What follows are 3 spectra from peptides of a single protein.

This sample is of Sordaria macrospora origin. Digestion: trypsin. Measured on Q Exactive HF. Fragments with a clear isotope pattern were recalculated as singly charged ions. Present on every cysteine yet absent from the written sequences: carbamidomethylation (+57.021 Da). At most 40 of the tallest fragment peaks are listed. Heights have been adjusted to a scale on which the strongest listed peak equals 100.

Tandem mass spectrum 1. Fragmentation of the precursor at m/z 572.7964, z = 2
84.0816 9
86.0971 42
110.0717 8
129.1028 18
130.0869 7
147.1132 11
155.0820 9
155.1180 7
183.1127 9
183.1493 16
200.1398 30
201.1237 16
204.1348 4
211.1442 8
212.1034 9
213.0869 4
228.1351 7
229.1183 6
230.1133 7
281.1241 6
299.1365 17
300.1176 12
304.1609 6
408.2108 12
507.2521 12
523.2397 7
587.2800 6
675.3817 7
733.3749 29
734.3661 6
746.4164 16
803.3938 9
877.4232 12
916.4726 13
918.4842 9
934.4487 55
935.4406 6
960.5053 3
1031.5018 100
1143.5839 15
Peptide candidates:
#1 LPGGSPLDSSSK | near certain
Peaks accounted for:
84.08 → imm K-NH3
86.10 → imm L/I
129.10 → y1-H2O
130.09 → y1-NH3
147.11 → y1
155.08 → internal PG
183.15 → a2
201.12 → internal LD-CO
211.14 → b2
212.10 → internal PGG
229.12 → internal LD
299.14 → internal PGGS
408.21 → y4
507.25 → y11-H2O(2+)
523.24 → y5
733.37 → y7
877.42 → y9
934.45 → y10
1031.50 → y11

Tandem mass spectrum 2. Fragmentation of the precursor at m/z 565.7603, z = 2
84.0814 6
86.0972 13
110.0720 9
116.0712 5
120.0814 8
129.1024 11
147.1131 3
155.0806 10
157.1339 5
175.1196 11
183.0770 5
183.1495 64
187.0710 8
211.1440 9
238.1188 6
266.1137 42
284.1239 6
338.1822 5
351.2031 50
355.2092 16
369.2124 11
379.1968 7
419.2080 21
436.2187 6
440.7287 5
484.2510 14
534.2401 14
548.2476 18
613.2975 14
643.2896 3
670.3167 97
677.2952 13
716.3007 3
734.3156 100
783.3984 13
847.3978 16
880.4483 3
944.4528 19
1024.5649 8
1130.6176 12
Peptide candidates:
#1 EGPIGEEPM(+15.99)R | near certain
Peaks accounted for:
86.10 → imm L/I
155.08 → internal GP
175.12 → y1
183.15 → internal PI-CO
187.07 → b2
211.14 → internal PI
266.11 → b3-H2O
284.12 → b3
355.21 → y3-CH4SO
379.20 → b4-H2O
419.21 → y3
436.22 → b5-H2O
484.25 → y4-CH4SO
548.25 → y4
613.30 → y5-CH4SO
670.32 → y6-CH4SO
677.30 → y5
716.30 → y6-H2O
734.32 → y6
783.40 → y7-CH4SO
847.40 → y7
880.45 → y8-CH4SO
944.45 → y8

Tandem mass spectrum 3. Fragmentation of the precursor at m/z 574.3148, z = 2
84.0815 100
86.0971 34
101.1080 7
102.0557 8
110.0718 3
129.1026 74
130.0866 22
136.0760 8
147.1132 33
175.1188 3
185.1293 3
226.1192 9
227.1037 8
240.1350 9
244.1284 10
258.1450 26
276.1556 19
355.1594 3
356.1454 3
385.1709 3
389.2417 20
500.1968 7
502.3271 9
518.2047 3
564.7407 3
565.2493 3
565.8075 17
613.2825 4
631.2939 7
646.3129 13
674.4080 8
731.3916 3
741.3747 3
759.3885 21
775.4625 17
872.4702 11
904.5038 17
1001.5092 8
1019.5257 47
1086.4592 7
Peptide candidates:
#1 KDETTALLEK | near certain
Peaks accounted for:
84.08 → imm K-NH3
86.10 → imm L/I
101.11 → a1
102.06 → imm E
129.10 → y1-H2O
130.09 → y1-NH3
147.11 → y1
185.13 → internal AL
226.12 → b2-H2O
227.10 → b2-NH3
244.13 → b2
258.15 → y2-H2O
276.16 → y2
355.16 → b3-H2O
356.15 → b3-NH3
389.24 → y3
502.33 → y4
565.81 → precursor-NH3(2+)
646.31 → b6
674.41 → y6
731.39 → a7
741.37 → b7-H2O
759.39 → b7
775.46 → y7
872.47 → b8
904.50 → y8
1001.51 → b9
1019.53 → y9

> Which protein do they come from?
Elongation factor 2 (SMACR_00852, A0A8S9A7J5).

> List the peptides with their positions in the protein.
KDETTALLEK (294-303), EGPIGEEPMR (674-683), LPGGSPLDSSSK (805-816).

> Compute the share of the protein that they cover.
A total of 32 of 844 residues (4%).